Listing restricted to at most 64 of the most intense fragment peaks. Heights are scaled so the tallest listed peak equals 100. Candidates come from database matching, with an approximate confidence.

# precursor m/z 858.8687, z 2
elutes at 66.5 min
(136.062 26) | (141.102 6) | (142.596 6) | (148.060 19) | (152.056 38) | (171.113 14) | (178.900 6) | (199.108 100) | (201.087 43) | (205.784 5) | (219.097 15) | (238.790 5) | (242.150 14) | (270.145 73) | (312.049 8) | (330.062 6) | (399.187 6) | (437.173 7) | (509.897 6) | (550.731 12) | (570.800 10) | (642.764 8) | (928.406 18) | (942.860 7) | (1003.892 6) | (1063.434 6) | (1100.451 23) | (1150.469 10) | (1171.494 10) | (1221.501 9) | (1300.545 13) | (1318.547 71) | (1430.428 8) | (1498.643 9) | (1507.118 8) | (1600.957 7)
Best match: (+27.99)-AVAEPASTRDGAGDGDAE, tentative, 40%
Peak labels:
- y1, 148.060
- a2, 171.113
- b2, 199.108
- y2-18, 201.087
- y2, 219.097
- a3, 242.150
- b3, 270.145
- b4, 399.187
- y11, 1063.434
- y12, 1150.469
- y13, 1221.501
- y14-18, 1300.545
- y14, 1318.547
- b16, 1498.643

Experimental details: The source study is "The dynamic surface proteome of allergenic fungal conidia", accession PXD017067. Live conidia washed in ammonium bicarbonate, shaved with trypsin for 5 min, filtered and dried; secreted proteins purified by C4 SPE and digested. Nano-RSLC C18 reversed-phase, Q Exactive Plus/HF, positive mode, Top10 DDA with HCD. Conditions of this sample: strain: CEA10; material: resting conidia. The sample was digested using trypsin.